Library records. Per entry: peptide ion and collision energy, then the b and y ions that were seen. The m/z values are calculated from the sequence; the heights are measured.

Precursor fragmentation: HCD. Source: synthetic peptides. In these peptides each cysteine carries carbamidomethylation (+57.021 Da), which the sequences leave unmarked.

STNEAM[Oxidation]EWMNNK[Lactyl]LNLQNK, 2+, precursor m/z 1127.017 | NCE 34
147.113 ... 29 = y1 | 261.156 ... 74 = y2 | 389.214 ... 30 = y3 | 432.173 ... 33 = b4 | 502.298 ... 53 = y4 | 503.210 ... 19 = b5 | 616.341 ... 100 = y5 | 650.245 ... 15 = b6 | 729.425 ... 52 = y6 | 929.541 ... 38 = y7 |
1043.584 ... 24 = y8 | 1157.627 ... 47 = y9 | 1288.668 ... 45 = y10 | 1474.747 ... 31 = y11

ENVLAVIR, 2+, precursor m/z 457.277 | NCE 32
175.119 ... 16 = y1 | 244.093 ... 32 = b2 | 288.203 ... 12 = y2 | 343.161 ... 7 = b3 | 387.271 ... 26 = y3 | 458.309 ... 100 = y4 | 571.393 ... 80 = y5 | 670.461 ... 25 = y6 | 784.504 ... 3 = y7

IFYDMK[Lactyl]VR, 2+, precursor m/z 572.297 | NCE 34
175.119 ... 17 = y1 | 261.160 ... 14 = b2 | 274.187 ... 3 = y2 | 303.176 ... 1 = y4^2+ | 442.221 ... 1 = y6^2+ | 474.303 ... 7 = y3 | 539.250 ... 1 = b4 | 605.344 ... 38 = y4 | 720.371 ... 38 = y5 | 883.434 ... 100 = y6 |
1030.503 ... 34 = y7

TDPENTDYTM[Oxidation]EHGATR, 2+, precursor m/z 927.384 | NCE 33
175.119 ... 19 = y1 | 217.082 ... 16 = b2 | 276.167 ... 15 = y2 | 314.135 ... 9 = b3 | 347.204 ... 11 = y3 | 404.225 ... 77 = y4 | 443.177 ... 8 = b4 | 459.709 ... 3 = y8^2+ | 541.240 ... 6 = y9^2+ | 541.284 ... 72 = y5 |
557.220 ... 57 = b5 | 598.754 ... 2 = y10^2+ | 649.278 ... 5 = y11^2+ | 658.268 ... 6 = b6 | 670.327 ... 35 = y6 | 706.299 ... 25 = y12^2+ | 770.820 ... 10 = y13^2+ | 773.295 ... 3 = b7 | 817.362 ... 25 = y7 | 819.347 ... 100 = y14^2+ |
876.860 ... 3 = y15^2+ | 918.410 ... 48 = y8 | 936.358 ... 4 = b8 | 1037.406 ... 2 = b9 | 1081.473 ... 54 = y9 | 1196.500 ... 43 = y10 | 1297.548 ... 33 = y11 | 1411.591 ... 34 = y12 | 1540.633 ... 10 = y13 | 1637.686 ... 4 = y14

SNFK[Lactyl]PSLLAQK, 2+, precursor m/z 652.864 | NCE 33
147.113 ... 8 = y1 | 202.082 ... 33 = b2 | 275.171 ... 5 = y2 | 346.208 ... 12 = y3 | 349.151 ... 15 = b3 | 378.734 ... 1 = y7^2+ | 459.293 ... 8 = y4 | 478.792 ... 4 = y8^2+ | 549.267 ... 2 = b4 | 572.377 ... 4 = y5 |
609.348 ... 1 = y10^2+ | 659.409 ... 4 = y6 | 756.461 ... 100 = y7 | 956.578 ... 16 = y8 | 1103.646 ... 6 = y9

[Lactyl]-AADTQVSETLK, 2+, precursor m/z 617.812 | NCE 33
144.066 ... 58 = b1 | 147.113 ... 37 = y1 | 215.103 ... 51 = b2 | 260.197 ... 23 = y2 | 330.130 ... 46 = b3 | 361.245 ... 34 = y3 | 431.177 ... 27 = b4 | 490.287 ... 15 = y4 | 559.236 ... 9 = b5 | 577.319 ... 99 = y5 |
658.304 ... 6 = b6 | 676.388 ... 100 = y6 | 804.446 ... 41 = y7 | 905.494 ... 48 = y8 | 1020.521 ... 41 = y9 | 1091.558 ... 10 = y10

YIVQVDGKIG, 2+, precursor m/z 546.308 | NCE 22
189.123 ... 12 = y2 | 277.155 ... 81 = b2 | 317.218 ... 3 = y3 | 358.701 ... 3 = y7^2+ | 374.240 ... 9 = y4 | 376.223 ... 22 = b3 | 408.235 ... 43 = y8^2+ | 452.250 ... 9 = b8^2+ | 464.777 ... 3 = y9^2+ | 489.267 ... 28 = y5 |
504.282 ... 14 = b4 | 508.792 ... 17 = b9^2+ | 588.335 ... 37 = y6 | 603.350 ... 14 = b5 | 716.394 ... 45 = y7 | 718.377 ... 6 = b6 | 775.398 ... 3 = b7 | 815.462 ... 100 = y8 | 903.493 ... 30 = b8 | 928.546 ... 4 = y9

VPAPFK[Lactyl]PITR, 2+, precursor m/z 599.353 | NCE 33
175.119 ... 11 = y1 | 197.128 ... 25 = b2 | 268.166 ... 8 = b3 | 276.167 ... 1 = y2 | 343.713 ... 1 = y5^2+ | 417.248 ... 4 = y6^2+ | 465.774 ... 100 = y7^2+ | 486.303 ... 30 = y4 | 501.293 ... 10 = y8^2+ | 549.819 ... 12 = y9^2+ |
686.420 ... 15 = y5 | 712.403 ... 1 = b6 | 833.488 ... 17 = y6 | 930.541 ... 74 = y7 | 1001.578 ... 42 = y8 | 1098.631 ... 10 = y9

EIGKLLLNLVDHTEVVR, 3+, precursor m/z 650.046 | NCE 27
370.706 ... 29 = y6^2+ | 477.754 ... 14 = y8^2+ | 591.317 ... 14 = y10^2+ | 603.346 ... 29 = y5 | 647.859 ... 43 = y11^2+ | 704.401 ... 57 = y12^2+ | 740.405 ... 29 = y6 | 760.943 ... 100 = y13^2+ | 853.502 ... 100 = y15^2+ | 855.432 ... 57 = y7 |
954.500 ... 14 = y8

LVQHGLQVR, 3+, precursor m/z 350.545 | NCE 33
175.119 ... 22 = y1 | 213.160 ... 2 = b2 | 239.642 ... 1 = b4^2+ | 258.169 ... 1 = y4^2+ | 274.187 ... 7 = y2 | 341.218 ... 1 = b3 | 355.209 ... 33 = y6^2+ | 402.246 ... 14 = y3 | 515.330 ... 12 = y4 | 535.299 ... 4 = b5 |
572.352 ... 100 = y5 | 709.410 ... 38 = y6 | 837.469 ... 2 = y7

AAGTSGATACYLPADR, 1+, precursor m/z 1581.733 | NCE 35
175.119 ... 100 = y1 | 290.146 ... 5 = y2 | 301.151 ... 7 = b4 | 388.183 ... 4 = b5 | 445.204 ... 5 = b6 | 458.236 ... 45 = y4 | 516.241 ... 5 = b7 | 571.320 ... 16 = y5 | 617.289 ... 8 = b8 | 688.326 ... 9 = b9 |
734.383 ... 11 = y6 | 848.357 ... 7 = b10 | 894.414 ... 7 = y7 | 965.451 ... 12 = y8 | 1011.420 ... 5 = b11 | 1124.504 ... 9 = b12 | 1194.557 ... 8 = y11 | 1281.589 ... 4 = y12 | 1407.621 ... 5 = b15 | 1439.658 ... 5 = y14